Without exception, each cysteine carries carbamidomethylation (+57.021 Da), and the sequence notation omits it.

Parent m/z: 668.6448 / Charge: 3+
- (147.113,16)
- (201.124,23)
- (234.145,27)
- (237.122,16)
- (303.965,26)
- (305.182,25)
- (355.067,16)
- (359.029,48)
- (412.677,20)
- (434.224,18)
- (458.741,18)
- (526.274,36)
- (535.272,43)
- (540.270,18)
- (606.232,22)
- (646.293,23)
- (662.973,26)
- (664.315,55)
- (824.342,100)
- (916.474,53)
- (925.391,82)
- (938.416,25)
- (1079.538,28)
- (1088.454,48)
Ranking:
- KASLKDSGEYTCETEASK: 0.99
PTMs: only the fixed ones; Calculated monoisotopic mass: 2002.9154 Da; Matched intensity: 77%; Backbone bonds with an ion: 10 of 17; Source protein: Obscurin (Obscn, A2AAJ9); Location: 3319-3336; Organism: Mus musculus; Residues the ladder does not order: A2-E9
Assigned peaks: y7 at 824.342; y8 at 925.391; y6 at 664.315; b9 at 916.474; y9 at 1088.454; y5 at 535.272; b10 at 1079.538; y2 at 234.145; p-17^3+ at 662.973; y17^2+ at 938.416; y3 at 305.182; SL internal at 201.124; y7^2+ at 412.677; b10^2+ at 540.270; b9^2+ at 458.741; y4 at 434.224; y1 at 147.113

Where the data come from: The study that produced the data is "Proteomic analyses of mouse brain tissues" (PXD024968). Organism(s): Mus musculus. Protein cleavage by trypsin. Instrument: Q Exactive HF (fragmentation by HCD).